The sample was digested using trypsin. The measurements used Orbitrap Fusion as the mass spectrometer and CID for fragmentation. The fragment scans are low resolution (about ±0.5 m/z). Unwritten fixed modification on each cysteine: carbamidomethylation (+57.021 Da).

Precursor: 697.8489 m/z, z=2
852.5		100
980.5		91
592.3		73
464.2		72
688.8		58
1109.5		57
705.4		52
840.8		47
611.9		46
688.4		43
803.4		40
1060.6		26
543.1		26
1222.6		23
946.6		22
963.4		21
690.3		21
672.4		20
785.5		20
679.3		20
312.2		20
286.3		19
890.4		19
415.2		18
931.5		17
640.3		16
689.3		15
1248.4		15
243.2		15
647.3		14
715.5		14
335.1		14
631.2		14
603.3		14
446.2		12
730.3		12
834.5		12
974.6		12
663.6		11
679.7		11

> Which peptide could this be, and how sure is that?
TALEQFLQEGMK (99%)

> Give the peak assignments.
335.1 [y3]; 464.2 [y4]; 592.3 [y5]; 705.4 [y6]; 852.5 [y7]; 980.5 [y8]; 1109.5 [y9]; 1222.6 [y10]; 611.9 [y10(2+)]; 647.3 [y11(2+)]; 286.3 [b3]; 415.2 [b4]; 690.3 [b6]; 803.4 [b7]; 931.5 [b8]; 1060.6 [b9]; 446.2 [y4-18]; 834.5 [y7-18]; 963.4 [y8-17]; 672.4 [b6-18]; 785.5 [b7-18]; 688.8 [precursor-18(2+)]

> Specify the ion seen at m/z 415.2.
That peak, m/z 415.2, is b4: the first 4 residues (TALE), charge 1+.

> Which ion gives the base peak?
The peak at m/z 852.5 belongs to y7, i.e. the last 7 residues (FLQEGMK), charge 1+.

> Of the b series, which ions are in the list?
b3, b4, b6, b7, b8 and b9.